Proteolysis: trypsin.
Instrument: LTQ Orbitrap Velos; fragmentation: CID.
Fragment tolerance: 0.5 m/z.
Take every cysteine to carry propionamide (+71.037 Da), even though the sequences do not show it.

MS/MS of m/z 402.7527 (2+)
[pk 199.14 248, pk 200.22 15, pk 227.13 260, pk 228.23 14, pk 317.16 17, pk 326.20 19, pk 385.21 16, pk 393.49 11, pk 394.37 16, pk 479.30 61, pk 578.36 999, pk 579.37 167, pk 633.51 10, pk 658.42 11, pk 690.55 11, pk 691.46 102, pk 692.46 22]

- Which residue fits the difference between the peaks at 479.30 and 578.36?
  A difference of 99.06 is observed; it matches valine (V), residue mass 99.07.

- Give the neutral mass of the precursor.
  803.491 Da, found by subtracting 1.00728 from the m/z and multiplying the difference by 2.

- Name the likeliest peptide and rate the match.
    ILVNFAK, 0.99

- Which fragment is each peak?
  479.30 y4, 578.36 y5, 691.46 y6, 227.13 b2, 658.42 b6, 199.14 a2, 579.37 y5 M+1, 692.46 y6 M+1

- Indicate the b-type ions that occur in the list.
  b2 and b6.